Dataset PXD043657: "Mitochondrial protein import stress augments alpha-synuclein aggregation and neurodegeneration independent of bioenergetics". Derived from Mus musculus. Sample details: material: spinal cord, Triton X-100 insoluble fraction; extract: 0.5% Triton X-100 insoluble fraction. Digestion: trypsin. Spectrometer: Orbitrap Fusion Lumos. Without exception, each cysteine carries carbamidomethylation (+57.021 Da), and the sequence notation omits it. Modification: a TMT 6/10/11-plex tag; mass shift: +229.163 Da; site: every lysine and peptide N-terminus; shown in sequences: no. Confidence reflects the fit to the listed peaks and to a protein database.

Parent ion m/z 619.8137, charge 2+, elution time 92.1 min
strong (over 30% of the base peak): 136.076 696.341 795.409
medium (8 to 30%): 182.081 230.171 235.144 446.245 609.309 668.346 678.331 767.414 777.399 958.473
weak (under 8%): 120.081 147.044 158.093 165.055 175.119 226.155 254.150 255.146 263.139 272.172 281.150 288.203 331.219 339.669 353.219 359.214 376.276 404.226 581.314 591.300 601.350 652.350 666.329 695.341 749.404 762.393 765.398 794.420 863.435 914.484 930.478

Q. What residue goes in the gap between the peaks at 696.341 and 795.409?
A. Spacing 99.068 -> valine (V), residue mass 99.068.

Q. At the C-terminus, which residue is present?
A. It is tyrosine (Y).

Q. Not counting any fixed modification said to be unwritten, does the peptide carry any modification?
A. No modification to report.

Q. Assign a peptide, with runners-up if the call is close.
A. ESYSVYVY
P(correct): 0.99
Runners-up: none in contention

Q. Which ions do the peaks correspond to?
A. 136.076: Imm-Y, 182.081: y1, 230.171: cleaved tag, 263.139: y2-H2O, 281.150: y2, 331.219: a1, 359.214: b1, 446.245: b2, 581.314: a3, 591.300: b3-H2O, 609.309: b3, 668.346: a4, 678.331: b4-H2O, 696.341: b4, 767.414: a5, 777.399: b5-H2O, 795.409: b5, 930.478: a6, 958.473: b6